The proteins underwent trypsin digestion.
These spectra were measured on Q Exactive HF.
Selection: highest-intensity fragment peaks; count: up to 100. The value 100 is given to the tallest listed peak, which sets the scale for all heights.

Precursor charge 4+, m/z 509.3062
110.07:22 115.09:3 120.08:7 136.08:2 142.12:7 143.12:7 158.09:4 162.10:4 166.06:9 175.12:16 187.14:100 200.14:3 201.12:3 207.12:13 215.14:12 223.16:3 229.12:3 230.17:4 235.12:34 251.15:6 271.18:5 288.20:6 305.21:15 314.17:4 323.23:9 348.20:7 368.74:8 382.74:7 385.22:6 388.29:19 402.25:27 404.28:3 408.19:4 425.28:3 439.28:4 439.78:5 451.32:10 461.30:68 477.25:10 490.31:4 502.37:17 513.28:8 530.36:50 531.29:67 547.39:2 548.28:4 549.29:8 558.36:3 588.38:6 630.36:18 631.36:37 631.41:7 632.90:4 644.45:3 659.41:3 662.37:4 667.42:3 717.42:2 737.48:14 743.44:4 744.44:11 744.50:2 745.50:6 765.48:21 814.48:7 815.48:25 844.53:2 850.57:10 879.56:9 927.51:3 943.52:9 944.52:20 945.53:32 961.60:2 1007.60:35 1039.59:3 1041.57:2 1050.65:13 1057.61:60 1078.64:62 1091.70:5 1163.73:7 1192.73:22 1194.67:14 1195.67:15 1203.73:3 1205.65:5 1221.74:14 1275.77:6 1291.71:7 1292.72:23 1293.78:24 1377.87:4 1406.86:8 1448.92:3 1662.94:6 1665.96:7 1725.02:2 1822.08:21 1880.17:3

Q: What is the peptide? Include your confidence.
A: TLPK[+304.2071]PHLEAIVENLR
Confidence: very high
Close rivals: none

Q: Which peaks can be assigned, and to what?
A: Imm-H at 110.07; y1-NH3 at 158.09; y1 at 175.12; a2 at 187.14; b2 at 215.14; y2-NH3 at 271.18; y2 at 288.20; tag ion at 305.21; int. LEA at 314.17; int. PHL at 348.20; y3-NH3 at 385.22; y3 at 402.25; int. PHLE at 477.25; y4-H2O at 513.28; y4 at 531.29; int. PHLEA at 548.28; y5 at 630.36; int. K[+304.2071]PH at 667.42; y6 at 743.44; b4 at 744.50; y7 at 814.48; y8 at 943.52; b7 at 1091.70

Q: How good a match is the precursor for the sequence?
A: Theoretical m/z = 509.3062, thus error = -0.1 ppm.

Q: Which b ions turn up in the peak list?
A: b2, b4 and b7.

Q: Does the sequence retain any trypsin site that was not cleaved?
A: Zero missed sites.

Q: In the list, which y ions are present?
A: y1, y2, y3, y4, y5, y6, y7 and y8.